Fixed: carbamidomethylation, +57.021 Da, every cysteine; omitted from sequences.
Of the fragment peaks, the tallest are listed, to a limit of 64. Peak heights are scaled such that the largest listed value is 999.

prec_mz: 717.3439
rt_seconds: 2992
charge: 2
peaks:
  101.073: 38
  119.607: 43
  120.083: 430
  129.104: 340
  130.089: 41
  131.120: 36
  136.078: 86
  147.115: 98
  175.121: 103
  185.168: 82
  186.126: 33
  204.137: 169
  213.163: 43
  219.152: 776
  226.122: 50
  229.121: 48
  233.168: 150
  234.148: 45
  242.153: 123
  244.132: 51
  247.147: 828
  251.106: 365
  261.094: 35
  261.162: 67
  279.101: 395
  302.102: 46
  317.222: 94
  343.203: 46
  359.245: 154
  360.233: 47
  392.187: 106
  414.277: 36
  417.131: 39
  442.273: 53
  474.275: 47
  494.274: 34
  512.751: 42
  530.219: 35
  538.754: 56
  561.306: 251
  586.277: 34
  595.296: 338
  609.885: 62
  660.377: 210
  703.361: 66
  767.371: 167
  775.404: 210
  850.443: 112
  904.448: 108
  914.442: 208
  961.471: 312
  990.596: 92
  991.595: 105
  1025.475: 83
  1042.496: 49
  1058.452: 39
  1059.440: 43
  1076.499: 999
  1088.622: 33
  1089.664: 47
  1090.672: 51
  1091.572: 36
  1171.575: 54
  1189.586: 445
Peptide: DYLQFGTDM(+15.99)LSK
Reliability: very high
Bond coverage: 7 of 11
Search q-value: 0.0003
Observed mass: 1432.673 Da
Order not fixed by the main ion series: D1-Y2, G6-D8, M9-L10
Labelled peaks: 147.115 = y1+; 234.148 = y2+; 494.274 = y4+; 767.371 = y7+; 914.442 = y8+; 1042.496 = y9+; 279.101 = b2+; 392.187 = b3+; 129.104 = y1-H2O+; 130.089 = y1-NH3+; 850.443 = y8-CH4SO+; 1025.475 = y9-NH3+; 512.751 = y9-H2O++; 251.106 = a2+; 101.073 = immonium Q; 120.083 = immonium F; 136.078 = immonium Y

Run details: The sample: material: bacterial cells; medium: meat simulation medium; time: exponential growth phase. The proteins had been digested by trypsin. Spectra from Q Exactive HF-X, fragmentation method HCD.